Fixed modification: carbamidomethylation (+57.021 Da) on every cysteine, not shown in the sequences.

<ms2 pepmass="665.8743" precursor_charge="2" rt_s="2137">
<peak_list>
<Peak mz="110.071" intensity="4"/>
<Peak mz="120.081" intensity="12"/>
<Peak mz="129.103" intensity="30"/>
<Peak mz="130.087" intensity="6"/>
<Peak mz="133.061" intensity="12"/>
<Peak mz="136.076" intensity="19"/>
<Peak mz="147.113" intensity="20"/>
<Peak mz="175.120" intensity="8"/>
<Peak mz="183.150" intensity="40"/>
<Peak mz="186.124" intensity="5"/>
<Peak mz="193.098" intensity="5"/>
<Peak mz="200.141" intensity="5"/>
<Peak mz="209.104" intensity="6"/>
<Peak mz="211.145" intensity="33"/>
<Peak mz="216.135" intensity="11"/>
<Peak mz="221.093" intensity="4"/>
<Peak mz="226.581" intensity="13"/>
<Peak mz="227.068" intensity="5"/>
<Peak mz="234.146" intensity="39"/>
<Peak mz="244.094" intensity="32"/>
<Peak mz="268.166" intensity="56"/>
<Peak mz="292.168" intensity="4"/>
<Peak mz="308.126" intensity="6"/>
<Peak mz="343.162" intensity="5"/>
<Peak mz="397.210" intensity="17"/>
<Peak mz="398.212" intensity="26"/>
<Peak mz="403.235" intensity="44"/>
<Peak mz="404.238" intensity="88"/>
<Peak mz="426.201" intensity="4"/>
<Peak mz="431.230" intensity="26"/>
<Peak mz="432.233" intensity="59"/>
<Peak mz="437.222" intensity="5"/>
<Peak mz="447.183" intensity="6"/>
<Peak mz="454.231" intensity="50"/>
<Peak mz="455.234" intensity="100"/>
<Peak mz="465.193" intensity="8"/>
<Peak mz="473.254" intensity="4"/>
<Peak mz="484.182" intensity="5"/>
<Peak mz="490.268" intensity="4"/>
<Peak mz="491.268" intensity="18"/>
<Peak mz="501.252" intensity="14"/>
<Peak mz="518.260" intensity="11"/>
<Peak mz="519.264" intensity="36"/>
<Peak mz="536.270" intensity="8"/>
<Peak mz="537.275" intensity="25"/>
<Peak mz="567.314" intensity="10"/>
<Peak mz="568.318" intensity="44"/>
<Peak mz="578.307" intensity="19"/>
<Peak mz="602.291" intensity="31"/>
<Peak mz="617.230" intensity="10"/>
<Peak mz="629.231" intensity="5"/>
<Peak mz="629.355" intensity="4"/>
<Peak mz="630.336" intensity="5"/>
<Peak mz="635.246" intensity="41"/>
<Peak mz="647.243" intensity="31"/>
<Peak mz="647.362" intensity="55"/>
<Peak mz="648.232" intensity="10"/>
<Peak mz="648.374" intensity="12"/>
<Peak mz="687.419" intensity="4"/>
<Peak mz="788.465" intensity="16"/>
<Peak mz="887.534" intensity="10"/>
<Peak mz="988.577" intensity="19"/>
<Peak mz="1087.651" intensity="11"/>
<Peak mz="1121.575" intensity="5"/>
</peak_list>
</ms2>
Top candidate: DQVTVTQVTIAR
ID confidence: high, 90%
Modified residues: none; Formula: C56H99N17O20; Calculated monoisotopic mass: 1329.7252 Da; Error: +6.6 ppm; Explained intensity: 9%
Peak annotations:
ion	m/z
y1	175.120
b2-NH3	227.068
b2	244.094
b3	343.162
b4-H2O	426.201
y6	687.419
y7	788.465
y8	887.534
y9	988.577
y10	1087.651

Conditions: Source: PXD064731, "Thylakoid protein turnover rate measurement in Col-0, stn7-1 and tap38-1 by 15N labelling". Sample: Arabidopsis thaliana. The sample: strain: Col-0; genotype: wild type; treatment: 15N metabolic labelling. Digestion protease: trypsin. How were the spectra acquired? On Orbitrap Exploris 240, using HCD.